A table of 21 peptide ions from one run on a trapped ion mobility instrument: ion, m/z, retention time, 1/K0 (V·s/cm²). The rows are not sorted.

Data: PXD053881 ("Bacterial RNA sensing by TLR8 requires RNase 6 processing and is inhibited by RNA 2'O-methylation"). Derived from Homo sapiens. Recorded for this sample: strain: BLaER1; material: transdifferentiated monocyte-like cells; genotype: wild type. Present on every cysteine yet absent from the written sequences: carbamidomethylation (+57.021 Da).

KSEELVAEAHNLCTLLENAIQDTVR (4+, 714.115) RT 92.6 min; 1/K0 = 0.875
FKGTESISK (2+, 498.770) RT 7.5 min; 1/K0 = 0.815
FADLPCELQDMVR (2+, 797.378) RT 78.9 min; 1/K0 = 1.018
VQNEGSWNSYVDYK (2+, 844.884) RT 50.0 min; 1/K0 = 1.052
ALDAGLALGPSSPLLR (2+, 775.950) RT 76.5 min; 1/K0 = 1.024
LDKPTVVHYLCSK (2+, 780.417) RT 33.4 min; 1/K0 = 1.072
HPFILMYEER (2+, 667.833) RT 50.9 min; 1/K0 = 0.954
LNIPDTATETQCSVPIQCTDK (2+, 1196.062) RT 58.2 min; 1/K0 = 1.237
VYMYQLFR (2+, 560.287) RT 68.7 min; 1/K0 = 0.884
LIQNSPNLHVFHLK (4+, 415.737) RT 47.2 min; 1/K0 = 0.730
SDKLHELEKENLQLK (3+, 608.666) RT 34.3 min; 1/K0 = 0.854
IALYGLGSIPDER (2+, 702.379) RT 70.8 min; 1/K0 = 0.949
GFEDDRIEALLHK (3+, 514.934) RT 57.7 min; 1/K0 = 0.790
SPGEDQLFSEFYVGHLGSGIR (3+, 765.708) RT 80.8 min; 1/K0 = 0.994
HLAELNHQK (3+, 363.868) RT 2.9 min; 1/K0 = 0.693
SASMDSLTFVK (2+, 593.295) RT 51.8 min; 1/K0 = 0.901
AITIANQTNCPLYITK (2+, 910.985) RT 59.7 min; 1/K0 = 1.110
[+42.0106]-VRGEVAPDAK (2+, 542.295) RT 10.3 min; 1/K0 = 0.881
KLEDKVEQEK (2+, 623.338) RT 6.6 min; 1/K0 = 0.935
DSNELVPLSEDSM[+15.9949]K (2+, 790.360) RT 45.1 min; 1/K0 = 1.008
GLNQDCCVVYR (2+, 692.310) RT 27.0 min; 1/K0 = 0.940